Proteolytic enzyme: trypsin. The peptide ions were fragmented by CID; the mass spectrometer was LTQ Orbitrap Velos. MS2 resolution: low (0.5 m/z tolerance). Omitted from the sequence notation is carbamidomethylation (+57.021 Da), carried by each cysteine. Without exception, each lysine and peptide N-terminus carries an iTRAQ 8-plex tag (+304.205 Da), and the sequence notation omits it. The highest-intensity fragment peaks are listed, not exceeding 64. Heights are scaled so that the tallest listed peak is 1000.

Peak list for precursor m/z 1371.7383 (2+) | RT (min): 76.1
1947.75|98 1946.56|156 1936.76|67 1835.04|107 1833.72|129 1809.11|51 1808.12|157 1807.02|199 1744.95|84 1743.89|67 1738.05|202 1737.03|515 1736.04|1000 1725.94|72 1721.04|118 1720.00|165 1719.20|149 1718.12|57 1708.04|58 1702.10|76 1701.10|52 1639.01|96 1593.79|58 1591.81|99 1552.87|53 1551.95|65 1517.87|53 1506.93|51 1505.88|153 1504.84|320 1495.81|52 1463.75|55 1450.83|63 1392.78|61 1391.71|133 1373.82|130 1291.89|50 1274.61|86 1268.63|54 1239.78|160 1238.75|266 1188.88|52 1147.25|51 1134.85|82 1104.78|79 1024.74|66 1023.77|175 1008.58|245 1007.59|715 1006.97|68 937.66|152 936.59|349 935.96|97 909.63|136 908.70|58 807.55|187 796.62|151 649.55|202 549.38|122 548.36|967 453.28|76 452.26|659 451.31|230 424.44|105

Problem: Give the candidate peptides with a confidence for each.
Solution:
1) FPEEEAPSTVLSQNLFTPK | very strong

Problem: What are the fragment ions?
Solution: 1736.04 = y13+; 548.36 = y2+; 1007.59 = b6+; 452.26 = b1+; 1737.03 = y13+ isotope; 936.59 = b5+; 1504.84 = b11+; 1238.75 = y8+; 1008.58 = b6+ isotope; 451.31 = y1+; 649.55 = y3+; 1807.02 = y14+; 807.55 = b4+; 1023.77 = y6+; 1239.78 = y8+ isotope; 1808.12 = y14+ isotope; 1505.88 = b11+ isotope; 937.66 = b5+ isotope; 796.62 = y4+; 909.63 = y5+; 1391.71 = b10+; 1373.82 = b10-H2O+; 424.44 = a1+; 1591.81 = b12+; 1639.01 = y12+; 1274.61 = b9-H2O+; 1104.78 = b7+; 453.28 = b1+ isotope; 1702.10 = b13-H2O+; 1024.74 = y6+ isotope; 1551.95 = y11+; 1450.83 = y10+; 1392.78 = b10+ isotope; 908.70 = a5+; 1718.12 = y13-H2O+; 1552.87 = y11+ isotope

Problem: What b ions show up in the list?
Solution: b1, b4, b5, b6, b7, b10, b11 and b12.

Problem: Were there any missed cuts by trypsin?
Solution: No missed cleavages.

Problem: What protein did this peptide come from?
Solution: Dolichyl-diphosphooligosaccharide--protein glycosyltransferase subunit 2 (Rpn2, P25235, Rattus norvegicus), residues 505 to 523.

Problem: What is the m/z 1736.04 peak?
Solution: The ion y13+ gives the peak at m/z 1736.04; it corresponds to the last 13 residues (PSTVLSQNLFTPK), charge 1+.